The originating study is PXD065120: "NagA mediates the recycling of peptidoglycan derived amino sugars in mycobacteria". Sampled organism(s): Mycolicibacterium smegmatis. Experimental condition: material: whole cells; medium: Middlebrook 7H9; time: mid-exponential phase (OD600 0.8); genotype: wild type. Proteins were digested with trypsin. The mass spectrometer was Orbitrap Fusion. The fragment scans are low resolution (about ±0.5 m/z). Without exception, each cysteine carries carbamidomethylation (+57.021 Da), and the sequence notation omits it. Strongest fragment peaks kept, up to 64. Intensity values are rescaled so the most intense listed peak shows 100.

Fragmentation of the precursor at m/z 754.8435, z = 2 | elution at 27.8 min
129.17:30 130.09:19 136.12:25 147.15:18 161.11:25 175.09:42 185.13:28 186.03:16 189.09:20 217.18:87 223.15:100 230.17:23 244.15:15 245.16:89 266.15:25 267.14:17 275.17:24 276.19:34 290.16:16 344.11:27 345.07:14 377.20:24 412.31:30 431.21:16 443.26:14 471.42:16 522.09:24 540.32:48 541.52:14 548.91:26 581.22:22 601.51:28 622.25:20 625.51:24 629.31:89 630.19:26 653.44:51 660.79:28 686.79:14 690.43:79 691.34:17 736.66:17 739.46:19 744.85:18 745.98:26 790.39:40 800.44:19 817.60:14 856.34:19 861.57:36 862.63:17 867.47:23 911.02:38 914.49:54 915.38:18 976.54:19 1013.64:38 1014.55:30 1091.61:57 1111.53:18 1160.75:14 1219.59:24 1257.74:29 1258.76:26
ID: GMTQDDAHIYTTR (confident, 99%)
Chemical formula: C62H97N19O23S
Explained intensity: 30%
Bond coverage: 11 of 12
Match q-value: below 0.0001
Precursor neutral mass: 1507.672 Da
What each peak is: 175.09 y1 +R, 276.19 y2 +T, 377.20 y3 +T, 540.32 y4 +Y, 653.44 y5 +I, 790.39 y6 +H, 861.57 y7 +A, 431.21 y7^2, 976.54 y8 +D, 1091.61 y9 +D, 1219.59 y10 +Q, 660.79 y11^2 +T, 189.09 b2 +GM, 290.16 b3 +T, 856.34 b8, 161.11 a2, 745.98 precursor-18^2, 136.12 Imm-Y, 862.63 y7+i